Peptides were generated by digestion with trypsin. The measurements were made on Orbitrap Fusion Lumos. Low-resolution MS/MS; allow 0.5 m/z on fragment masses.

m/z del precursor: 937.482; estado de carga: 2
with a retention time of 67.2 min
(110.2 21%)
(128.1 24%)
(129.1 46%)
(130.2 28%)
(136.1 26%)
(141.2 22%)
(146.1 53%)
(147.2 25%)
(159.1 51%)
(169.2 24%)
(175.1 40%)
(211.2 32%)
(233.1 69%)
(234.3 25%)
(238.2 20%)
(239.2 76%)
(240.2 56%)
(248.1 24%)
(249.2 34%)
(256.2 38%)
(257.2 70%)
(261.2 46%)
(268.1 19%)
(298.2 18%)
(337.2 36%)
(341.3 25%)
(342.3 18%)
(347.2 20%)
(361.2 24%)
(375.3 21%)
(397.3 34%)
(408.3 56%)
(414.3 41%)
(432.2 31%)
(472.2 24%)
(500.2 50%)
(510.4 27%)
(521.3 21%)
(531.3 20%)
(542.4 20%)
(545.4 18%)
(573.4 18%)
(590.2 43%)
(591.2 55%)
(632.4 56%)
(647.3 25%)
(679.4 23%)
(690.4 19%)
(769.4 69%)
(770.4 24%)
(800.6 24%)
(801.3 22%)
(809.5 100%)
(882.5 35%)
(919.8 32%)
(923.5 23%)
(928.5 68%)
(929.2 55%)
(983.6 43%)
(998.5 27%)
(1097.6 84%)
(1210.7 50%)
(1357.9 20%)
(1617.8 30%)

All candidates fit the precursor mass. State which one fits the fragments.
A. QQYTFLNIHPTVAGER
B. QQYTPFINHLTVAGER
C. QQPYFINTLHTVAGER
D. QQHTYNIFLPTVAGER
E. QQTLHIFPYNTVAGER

C, that is, QQPYFINTLHTVAGER. b and y ions with a match: 10 for A, 10 for B, 15 for C, 10 for D and 8 for E.

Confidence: 0.99
Annotated peaks: 175.1: y1 +R, 361.2: y3 +GE, 432.2: y4 +A, 531.3: y5 +V, 632.4: y6 +T, 769.4: y7 +H, 882.5: y8 +L, 983.6: y9 +T, 1097.6: y10 +N, 1210.7: y11 +I, 1357.9: y12 +F, 679.4: y12++, 1617.8: y14 +PY, 809.5: y14++, 257.2: b2 +QQ, 800.6: y14-H2O++, 239.2: b2-H2O, 337.2: b3-NH3, 500.2: b4-NH3, 647.3: b5-NH3, 928.5: p-H2O++, 110.2: imm(H), 136.1: imm(Y), 770.4: y7 M+1